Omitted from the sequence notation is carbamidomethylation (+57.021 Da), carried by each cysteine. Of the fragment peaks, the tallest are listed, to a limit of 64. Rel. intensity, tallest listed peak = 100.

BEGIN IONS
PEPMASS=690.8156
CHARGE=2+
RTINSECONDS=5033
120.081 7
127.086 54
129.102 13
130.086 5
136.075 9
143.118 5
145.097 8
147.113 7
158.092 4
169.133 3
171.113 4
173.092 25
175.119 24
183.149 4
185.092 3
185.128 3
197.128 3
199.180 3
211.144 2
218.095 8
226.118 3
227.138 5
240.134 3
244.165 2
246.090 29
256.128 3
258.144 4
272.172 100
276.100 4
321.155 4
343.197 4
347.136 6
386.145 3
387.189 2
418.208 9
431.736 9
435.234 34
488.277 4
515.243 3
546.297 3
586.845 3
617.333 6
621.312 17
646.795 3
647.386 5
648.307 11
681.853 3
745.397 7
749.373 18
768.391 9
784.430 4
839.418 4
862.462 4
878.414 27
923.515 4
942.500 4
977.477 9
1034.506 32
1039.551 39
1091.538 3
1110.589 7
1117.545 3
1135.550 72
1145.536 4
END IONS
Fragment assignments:
y1+ +R: 175.119
y3+ +PY: 435.234
y4+ +W: 621.312
y5+ +Q: 749.373
y6+ +E: 878.414
y7+ +V: 977.477
y8+ +G: 1034.506
y9+ +T: 1135.550
b2+ +(+43.01)-AM: 246.090
b3+ +T: 347.136
y1-NH3+: 158.092
y2-NH3+: 321.155
y3-NH3+: 418.208
y9-H2O+: 1117.545
b4-H2O+: 386.145
a2+: 218.095
internal TGV-H2O: 240.134
internal TGV: 258.144
internal TGVE: 387.189
imm(Y): 136.075
Top hit: (+43.01)-AMTGVEQWPYR
Confidence: good
Modifications: carbamylation on the N-terminus; Error: -9.1 ppm; Matched intensity: 43%; Source protein: T-complex protein 1 subunit gamma (CCT3, P49368); Position in protein: 428-438; Neutral mass: 1379.617 Da

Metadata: Sample from Homo sapiens. Recorded for this sample: run type: fraction series; strain: HEK293; material: cells; dose: 250 µg peptide; fraction: 05. The digest was prepared with trypsin. Dissociation method: HCD.